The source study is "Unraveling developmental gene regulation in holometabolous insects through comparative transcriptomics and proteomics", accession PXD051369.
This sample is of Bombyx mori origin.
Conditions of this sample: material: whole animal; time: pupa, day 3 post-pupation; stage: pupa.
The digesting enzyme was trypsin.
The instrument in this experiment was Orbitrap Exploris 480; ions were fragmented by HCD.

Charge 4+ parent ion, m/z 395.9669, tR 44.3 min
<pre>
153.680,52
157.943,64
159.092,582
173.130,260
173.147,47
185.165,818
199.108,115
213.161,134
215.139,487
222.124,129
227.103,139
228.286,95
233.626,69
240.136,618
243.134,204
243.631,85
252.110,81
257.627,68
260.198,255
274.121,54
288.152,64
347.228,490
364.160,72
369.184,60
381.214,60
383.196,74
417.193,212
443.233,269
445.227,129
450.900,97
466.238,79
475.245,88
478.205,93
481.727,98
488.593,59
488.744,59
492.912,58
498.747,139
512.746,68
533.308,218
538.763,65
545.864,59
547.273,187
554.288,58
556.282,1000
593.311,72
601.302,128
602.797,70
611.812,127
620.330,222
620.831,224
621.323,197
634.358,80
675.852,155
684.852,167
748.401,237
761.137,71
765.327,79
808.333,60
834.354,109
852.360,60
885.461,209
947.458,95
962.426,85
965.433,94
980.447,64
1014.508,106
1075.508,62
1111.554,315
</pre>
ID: VIEKPEHNTWSIK
P(correct): 0.99
Could also be: none in contention
Modifications: none
Calculated monoisotopic mass: 1579.8358 Da
Mass error: +1.7 ppm
Bonds covered: 10 of 12
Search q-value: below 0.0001
Source protein: Uncharacterized protein (101746510, A0A8R2DMK0)
Taxon: Bombyx mori
Residues whose order the peaks leave open: V1-I2, I12-K13
Interpreted peaks: 159.092 Imm-W, 185.165 a2, 199.108 internal PE-CO, 213.161 b2, 215.139 internal IE-CO, 227.103 internal PE, 243.134 internal IE, 252.110 internal HN, 260.198 y2, 274.121 internal WS, 347.228 y3, 364.160 internal PEH, 443.233 y7++, 478.205 internal PEHN, 498.747 y8-H2O++, 533.308 y4, 547.273 y9-H2O++, 556.282 y9++, 611.812 y10-NH3++, 620.330 y10++, 620.831 y10++ iso1, 634.358 y5, 675.852 y11-H2O++, 684.852 y11++, 748.401 y6, 885.461 y7, 1014.508 y8, 1111.554 y9